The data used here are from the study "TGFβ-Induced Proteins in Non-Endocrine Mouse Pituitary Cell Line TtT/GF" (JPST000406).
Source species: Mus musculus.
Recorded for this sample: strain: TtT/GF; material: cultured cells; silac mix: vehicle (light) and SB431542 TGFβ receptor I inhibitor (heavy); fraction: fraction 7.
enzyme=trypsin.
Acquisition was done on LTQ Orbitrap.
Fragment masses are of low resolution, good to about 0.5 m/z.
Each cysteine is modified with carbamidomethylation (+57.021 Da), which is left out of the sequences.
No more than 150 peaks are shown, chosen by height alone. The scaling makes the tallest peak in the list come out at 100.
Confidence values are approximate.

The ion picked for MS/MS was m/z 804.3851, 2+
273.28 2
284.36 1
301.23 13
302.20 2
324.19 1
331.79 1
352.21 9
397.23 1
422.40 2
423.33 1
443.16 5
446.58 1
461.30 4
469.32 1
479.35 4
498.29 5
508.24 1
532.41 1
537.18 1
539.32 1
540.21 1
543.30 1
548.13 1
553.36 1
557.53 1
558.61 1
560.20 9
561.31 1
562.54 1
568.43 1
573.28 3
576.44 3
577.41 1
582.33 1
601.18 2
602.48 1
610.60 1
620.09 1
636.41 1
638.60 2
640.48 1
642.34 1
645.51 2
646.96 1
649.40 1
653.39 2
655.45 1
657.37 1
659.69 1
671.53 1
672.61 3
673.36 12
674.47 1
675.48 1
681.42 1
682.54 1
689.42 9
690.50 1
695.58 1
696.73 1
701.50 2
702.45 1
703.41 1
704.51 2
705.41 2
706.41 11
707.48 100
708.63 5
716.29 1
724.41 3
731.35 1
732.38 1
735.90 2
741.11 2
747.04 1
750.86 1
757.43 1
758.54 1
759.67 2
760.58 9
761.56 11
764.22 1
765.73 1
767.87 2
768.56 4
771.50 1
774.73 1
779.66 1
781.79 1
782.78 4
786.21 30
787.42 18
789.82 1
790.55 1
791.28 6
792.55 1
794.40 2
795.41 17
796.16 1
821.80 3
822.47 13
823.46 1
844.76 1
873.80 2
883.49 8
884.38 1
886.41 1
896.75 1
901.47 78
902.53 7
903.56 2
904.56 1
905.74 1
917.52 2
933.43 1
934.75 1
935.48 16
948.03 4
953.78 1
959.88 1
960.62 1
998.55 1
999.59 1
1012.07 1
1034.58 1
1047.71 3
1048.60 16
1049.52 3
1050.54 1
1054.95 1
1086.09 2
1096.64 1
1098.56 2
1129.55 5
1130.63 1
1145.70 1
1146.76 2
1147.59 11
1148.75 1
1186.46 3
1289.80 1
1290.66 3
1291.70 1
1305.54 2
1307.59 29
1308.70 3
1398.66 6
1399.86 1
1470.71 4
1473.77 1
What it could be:
1. HYCVILDPMGPDGK[Label:13C(6)] (0.99)
Modified residues: a heavy SILAC label on K14; Elemental formula: C64[13C]6H108N18O21S2; Calculated monoisotopic mass: 1606.7579 Da; Explained intensity: 66%; Bonds covered: 10 of 13; Protein match: Major vault protein (Mvp, Q9EQK5); Organism: Mus musculus; Stretches of unproven order: P8-M9, P11-D12, G13-K14
Ions assigned: 301.23: b2, 422.40: y4, 423.33: y4 13C, 443.16: b3-H2O, 479.35: y5, 560.20: b4, 561.31: b4 13C, 673.36: b5, 674.47: b5 13C, 689.42: y7-H2O, 690.50: y7-H2O 13C, 707.48: y7, 708.63: y7 13C, 735.90: y13^2, 768.56: b6-H2O, 786.21: b6, 795.41: parent-H2O^2, 822.47: y8, 823.46: y8 13C, 883.49: b7-H2O, 884.38: b7-H2O 13C, 901.47: b7, 902.53: b7 13C, 917.52: y9-H2O, 935.48: y9, 1048.60: y10, 1049.52: y10 13C, 1147.59: y11, 1148.75: y11 13C, 1186.46: b10, 1290.66: y12-NH3, 1291.70: y12-NH3 13C, 1307.59: y12, 1308.70: y12 13C, 1398.66: b12, 1399.86: b12 13C, 1470.71: y13